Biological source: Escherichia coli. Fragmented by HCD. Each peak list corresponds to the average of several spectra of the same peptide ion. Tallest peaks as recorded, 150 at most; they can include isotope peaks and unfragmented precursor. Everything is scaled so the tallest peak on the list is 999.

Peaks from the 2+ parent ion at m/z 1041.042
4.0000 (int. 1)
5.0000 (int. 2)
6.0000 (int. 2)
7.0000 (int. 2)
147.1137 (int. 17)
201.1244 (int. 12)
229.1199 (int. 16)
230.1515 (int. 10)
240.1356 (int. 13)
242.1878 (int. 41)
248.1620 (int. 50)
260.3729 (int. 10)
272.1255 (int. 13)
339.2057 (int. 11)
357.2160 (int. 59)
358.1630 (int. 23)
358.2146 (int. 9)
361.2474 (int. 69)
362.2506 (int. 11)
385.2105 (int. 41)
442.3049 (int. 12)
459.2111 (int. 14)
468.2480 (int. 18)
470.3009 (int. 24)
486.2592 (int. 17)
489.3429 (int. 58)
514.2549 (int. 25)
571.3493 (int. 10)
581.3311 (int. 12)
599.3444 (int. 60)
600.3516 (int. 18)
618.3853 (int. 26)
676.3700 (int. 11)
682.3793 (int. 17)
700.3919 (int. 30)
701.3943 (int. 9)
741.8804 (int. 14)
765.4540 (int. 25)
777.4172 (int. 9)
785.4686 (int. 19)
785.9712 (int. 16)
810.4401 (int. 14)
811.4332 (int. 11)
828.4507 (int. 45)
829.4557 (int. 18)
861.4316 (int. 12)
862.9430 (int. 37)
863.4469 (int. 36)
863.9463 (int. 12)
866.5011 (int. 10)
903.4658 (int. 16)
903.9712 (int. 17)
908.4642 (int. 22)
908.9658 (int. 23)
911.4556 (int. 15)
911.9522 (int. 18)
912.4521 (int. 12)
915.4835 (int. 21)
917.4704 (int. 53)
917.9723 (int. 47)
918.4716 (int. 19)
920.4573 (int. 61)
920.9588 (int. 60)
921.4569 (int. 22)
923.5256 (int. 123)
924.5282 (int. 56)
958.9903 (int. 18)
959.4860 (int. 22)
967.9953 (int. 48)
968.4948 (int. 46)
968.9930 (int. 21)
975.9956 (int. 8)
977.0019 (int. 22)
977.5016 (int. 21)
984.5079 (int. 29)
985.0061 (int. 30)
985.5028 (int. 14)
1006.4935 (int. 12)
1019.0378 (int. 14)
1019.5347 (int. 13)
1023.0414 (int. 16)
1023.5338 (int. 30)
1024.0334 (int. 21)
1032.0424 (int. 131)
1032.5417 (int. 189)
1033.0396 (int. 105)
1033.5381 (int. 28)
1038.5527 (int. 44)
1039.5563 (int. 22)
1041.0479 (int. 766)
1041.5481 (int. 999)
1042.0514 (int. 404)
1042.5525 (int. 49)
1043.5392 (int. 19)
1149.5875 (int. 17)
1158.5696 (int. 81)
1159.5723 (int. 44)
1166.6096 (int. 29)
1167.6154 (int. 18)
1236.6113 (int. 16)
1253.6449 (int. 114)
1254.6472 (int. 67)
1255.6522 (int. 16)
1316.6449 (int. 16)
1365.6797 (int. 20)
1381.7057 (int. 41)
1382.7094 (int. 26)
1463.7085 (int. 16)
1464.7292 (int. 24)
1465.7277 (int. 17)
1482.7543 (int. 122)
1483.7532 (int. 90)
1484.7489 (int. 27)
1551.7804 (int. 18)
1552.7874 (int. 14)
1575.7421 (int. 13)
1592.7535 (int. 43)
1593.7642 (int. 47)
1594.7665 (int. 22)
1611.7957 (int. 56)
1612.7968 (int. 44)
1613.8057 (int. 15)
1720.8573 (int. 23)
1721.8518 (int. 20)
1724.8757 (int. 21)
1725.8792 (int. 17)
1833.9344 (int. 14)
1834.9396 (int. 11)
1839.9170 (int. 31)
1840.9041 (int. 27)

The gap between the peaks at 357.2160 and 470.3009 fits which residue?
The separation is 113.0849, consistent with leucine or isoleucine (L/I) at residue mass 113.0841.

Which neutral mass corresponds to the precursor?
Subtract 1.00728 from the m/z and multiply the result by 2: 2080.069 Da.

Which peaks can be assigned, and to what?
147.1137 y1, 248.1620 y2, 361.2474 y3, 489.3429 y4, 618.3853 y5, 765.4540 y6, 866.5011 y7, 923.5256 y8, 1038.5527 y9, 1166.6096 y10, 1253.6449 y11, 1381.7057 y12, 1482.7543 y13, 741.8804 y13²⁺, 1611.7957 y14, 1724.8757 y15, 862.9430 y15²⁺, 1839.9170 y16, 920.4573 y16²⁺, 984.5079 y17²⁺, 242.1878 b2, 357.2160 b3, 470.3009 b4, 599.3444 b5, 700.3919 b6, 828.4507 b7, 915.4835 b8, 1043.5392 b9, 1158.5696 b10, 1316.6449 b12, 1463.7085 b13, 1592.7535 b14, 1720.8573 b15, 1833.9344 b16, 917.4704 b16²⁺, 967.9953 b17²⁺, 230.1515 y2-H2O, 1149.5875 y10-NH3, 1236.6113 y11-NH3, 1464.7292 y13-H2O, 911.4556 y16-H2O²⁺, 975.9956 y17-NH3²⁺, 339.2057 b3-H2O, 581.3311 b5-H2O, 682.3793 b6-H2O, 810.4401 b7-H2O, 908.4642 b16-H2O²⁺, 958.9903 b17-H2O²⁺, 442.3049 a4, 571.3493 a5, 1032.0424 precursor-H2O²⁺, 1032.5417 precursor-NH3²⁺, 1041.0479 precursor²⁺, 201.1244 internal DL-CO, 229.1199 internal DL, 358.1630 internal DLE, 459.2111 internal DLET, 486.2592 internal KDLE, 358.2146 b3+i, 362.2506 y3+i, 600.3516 b5+i, 701.3943 b6+i, 811.4332 b7-H2O+i, 829.4557 b7+i, 863.4469 y15²⁺+i, 863.9463 y15²⁺+2i, 908.9658 b16-H2O²⁺+i, 911.9522 y16-H2O²⁺+i, 912.4521 y16-H2O²⁺+2i, 917.9723 b16²⁺+i, 918.4716 b16²⁺+2i, 920.9588 y16²⁺+i, 921.4569 y16²⁺+2i, 924.5282 y8+i, 959.4860 b17-H2O²⁺+i, 968.4948 b17²⁺+i, 968.9930 b17²⁺+2i, 985.0061 y17²⁺+i, 985.5028 y17²⁺+2i, 1033.0396 precursor-NH3²⁺+i, 1033.5381 precursor-NH3²⁺+2i, 1039.5563 y9+i, 1041.5481 precursor²⁺+i, 1042.0514 precursor²⁺+2i, 1042.5525 precursor²⁺+3i, 1159.5723 b10+i, 1167.6154 y10+i, 1254.6472 y11+i, 1255.6522 y11+2i, 1382.7094 y12+i, 1465.7277 y13-H2O+i, 1483.7532 y13+i, 1484.7489 y13+2i, 1593.7642 b14+i, 1594.7665 b14+2i, 1612.7968 y14+i, 1613.8057 y14+2i, 1721.8518 b15+i, 1725.8792 y15+i, 1834.9396 b16+i, 1840.9041 y16+i

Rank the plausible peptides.
LKDLETQSQDGTFEKLTK
Conf.: 99%

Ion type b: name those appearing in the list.
b2, b3, b4, b5, b6, b7, b8, b9, b10, b12, b13, b14, b15, b16 and b17.

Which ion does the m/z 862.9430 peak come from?
Ion: y15²⁺. m/z: 862.9430. Corresponds to the last 15 residues (LETQSQDGTFEKLTK), charge 2+.